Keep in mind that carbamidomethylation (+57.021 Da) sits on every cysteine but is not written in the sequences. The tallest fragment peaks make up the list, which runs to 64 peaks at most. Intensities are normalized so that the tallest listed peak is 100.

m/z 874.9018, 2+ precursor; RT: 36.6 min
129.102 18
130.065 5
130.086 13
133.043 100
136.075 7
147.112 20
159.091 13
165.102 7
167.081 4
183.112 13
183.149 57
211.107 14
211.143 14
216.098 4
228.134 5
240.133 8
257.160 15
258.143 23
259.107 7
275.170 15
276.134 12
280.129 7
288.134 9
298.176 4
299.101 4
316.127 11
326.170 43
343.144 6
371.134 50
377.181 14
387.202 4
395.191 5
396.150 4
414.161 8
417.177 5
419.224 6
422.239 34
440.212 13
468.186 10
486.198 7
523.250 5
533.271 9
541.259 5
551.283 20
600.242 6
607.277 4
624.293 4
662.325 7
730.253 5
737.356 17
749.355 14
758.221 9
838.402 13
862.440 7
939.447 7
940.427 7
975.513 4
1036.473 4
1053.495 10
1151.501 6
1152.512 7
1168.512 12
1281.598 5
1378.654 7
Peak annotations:
  147.112 y1
  275.170 y2
  422.239 y3
  551.283 y4
  737.356 y5
  838.402 y6
  939.447 y7
  1053.495 y8
  1168.512 y9
  1281.598 y10
  1378.654 y11
  211.107 b2
  371.134 b3
  468.186 b4
  129.102 y1-H2O
  130.086 y1-NH3
  257.160 y2-H2O
  258.143 y2-NH3
  533.271 y4-H2O
  1036.473 y8-NH3
  1151.501 y9-NH3
  183.112 a2
  343.144 a3
  326.170 int(PLD)
  417.177 int(TWE)
  440.212 int(PLDN)
  486.198 int(CPLD)
  541.259 int(PLDNT)
  133.043 Imm-C(cam)
  159.091 Imm-W
  1152.512 y9-NH3 13C
Peptide: [Gln->pyro-Glu]-QVCPLDNTTWEFQK - confident, 99%
Matched intensity: 66%; Cleavages seen: 12 of 13; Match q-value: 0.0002; Source protein: E3 ubiquitin-protein ligase RBX1, putative (PF3D7_0319100, O77367); Protein positions: 91-104; Measured neutral mass: 1747.789 Da

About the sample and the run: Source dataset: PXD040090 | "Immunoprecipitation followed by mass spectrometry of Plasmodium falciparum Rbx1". Derived from Plasmodium falciparum 3D7. Recorded for this sample: genotype: episomal PfRbx1-myc expression; treatment: Myc-Trap immunoprecipitation; extract: anti-Myc immunoprecipitate eluate. The protein sample was treated with trypsin for digestion. Fragmentation: HCD; instrument: Q Exactive HF.